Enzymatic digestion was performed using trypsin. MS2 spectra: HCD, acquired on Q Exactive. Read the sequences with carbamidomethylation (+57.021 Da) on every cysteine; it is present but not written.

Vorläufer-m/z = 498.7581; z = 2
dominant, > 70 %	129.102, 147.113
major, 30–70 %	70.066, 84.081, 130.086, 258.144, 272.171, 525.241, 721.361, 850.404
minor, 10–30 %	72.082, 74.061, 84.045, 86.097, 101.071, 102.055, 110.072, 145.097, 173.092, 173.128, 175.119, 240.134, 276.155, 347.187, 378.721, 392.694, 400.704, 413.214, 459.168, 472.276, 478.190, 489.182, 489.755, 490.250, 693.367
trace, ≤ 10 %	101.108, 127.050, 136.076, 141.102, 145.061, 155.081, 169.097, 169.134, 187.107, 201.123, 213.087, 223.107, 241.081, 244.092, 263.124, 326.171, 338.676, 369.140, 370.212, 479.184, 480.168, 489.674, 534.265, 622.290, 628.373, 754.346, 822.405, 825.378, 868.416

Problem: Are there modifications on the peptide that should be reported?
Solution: Yes, it has cyclisation to pyroglutamate on the N-terminus.

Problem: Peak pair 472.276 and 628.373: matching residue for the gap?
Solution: It works out to 156.097, which fits arginine (R) (residue mass 156.101).

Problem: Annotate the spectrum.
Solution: 147.113 (y1 +K); 276.155 (y2 +E); 472.276 (y4 +PV); 628.373 (y5 +R); 378.721 (y6++ +Q); 241.081 (b2 +(-17.03)-QE); 369.140 (b3 +Q); 525.241 (b4 +R); 263.124 (b4++); 622.290 (b5 +P); 721.361 (b6 +V); 850.404 (b7 +E); 129.102 (y1-H2O); 130.086 (y1-NH3); 258.144 (y2-H2O); 370.212 (y6-NH3++); 84.045 (a1); 213.087 (a2); 693.367 (a6); 822.405 (a7); 489.755 (precursor-H2O++); 490.250 (precursor-NH3++); 326.171 (PVE internal); 70.066 (imm. P); 72.082 (imm. V); 84.081 (imm. K-NH3); 101.071 (imm. Q); 101.108 (imm. K); 102.055 (imm. E)

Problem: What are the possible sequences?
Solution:
1) (-17.03)-QEQRPVEK (0.99)

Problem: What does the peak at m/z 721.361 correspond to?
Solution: That's b6 at m/z 721.361, in other words the first 6 residues (QEQRPV), charge 1+.